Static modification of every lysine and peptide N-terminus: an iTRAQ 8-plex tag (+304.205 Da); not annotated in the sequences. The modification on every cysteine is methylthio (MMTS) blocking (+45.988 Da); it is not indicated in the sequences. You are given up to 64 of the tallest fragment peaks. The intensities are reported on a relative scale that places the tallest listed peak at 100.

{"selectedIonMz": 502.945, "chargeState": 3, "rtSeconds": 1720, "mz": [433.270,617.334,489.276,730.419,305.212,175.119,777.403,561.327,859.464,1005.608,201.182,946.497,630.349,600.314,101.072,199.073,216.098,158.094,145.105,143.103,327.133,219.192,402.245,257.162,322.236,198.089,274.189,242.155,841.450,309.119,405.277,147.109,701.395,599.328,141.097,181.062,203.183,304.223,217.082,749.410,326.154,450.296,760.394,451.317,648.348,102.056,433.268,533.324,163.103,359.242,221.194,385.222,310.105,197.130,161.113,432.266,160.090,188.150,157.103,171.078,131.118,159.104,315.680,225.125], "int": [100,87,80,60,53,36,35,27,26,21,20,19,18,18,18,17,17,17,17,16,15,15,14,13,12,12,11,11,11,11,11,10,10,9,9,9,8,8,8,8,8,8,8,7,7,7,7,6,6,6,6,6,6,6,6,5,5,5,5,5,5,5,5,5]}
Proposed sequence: QQSELQSQVR - secure
Modifications: only the fixed ones
Molecular formula: C55[13C]7H107N20[15N]O22
Monoisotopic mass: 1505.8105 Da
Share of listed intensity explained: 68%
Protein: LIM and SH3 domain protein 1 (LASP1, Q14847)
Protein positions: 76-85
Protein's organism: Homo sapiens
Observed mass: 1505.813 Da
Fragment matches:
175.119	y1
274.189	y2
402.245	y3
489.276	y4
617.334	y5
730.419	y6
859.464	y7
946.497	y8
433.270	b1
561.327	b2
777.403	b4
158.094	y1-NH3
257.162	y2-NH3
385.222	y3-NH3
599.328	y5-H2O
600.314	y5-NH3
841.450	y7-H2O
630.349	b3-H2O
405.277	a1
749.410	a4
198.089	QS-H2O internal
199.073	SE-H2O internal
216.098	QS internal
217.082	SE internal
102.056	imm. E
305.212	whole tag

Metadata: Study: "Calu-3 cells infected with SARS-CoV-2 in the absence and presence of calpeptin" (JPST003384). The biological source of the sample is Homo sapiens. Sample conditions: strain: Calu-3; material: cells. Digestion was done with trypsin. MS instrument: TripleTOF 5600.